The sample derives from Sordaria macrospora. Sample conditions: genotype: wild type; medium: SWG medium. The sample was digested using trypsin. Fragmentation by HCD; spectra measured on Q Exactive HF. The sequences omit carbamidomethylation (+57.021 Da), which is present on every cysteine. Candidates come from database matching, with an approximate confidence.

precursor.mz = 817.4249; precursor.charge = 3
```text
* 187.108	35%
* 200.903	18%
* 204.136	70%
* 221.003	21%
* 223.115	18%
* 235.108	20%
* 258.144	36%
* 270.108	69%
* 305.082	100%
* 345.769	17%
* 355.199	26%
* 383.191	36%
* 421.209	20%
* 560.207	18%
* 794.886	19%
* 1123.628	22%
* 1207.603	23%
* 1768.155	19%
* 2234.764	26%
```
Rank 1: SVAYVPGDIIEVYEGEQQGVIGK 0.60
Neutral mass: 2449.253 Da
Fragment ions: 187.108 b2 | 204.136 y2 | 258.144 b3 | 270.108 internal PGD | 383.191 internal PGDI | 421.209 b4 | 1207.603 y11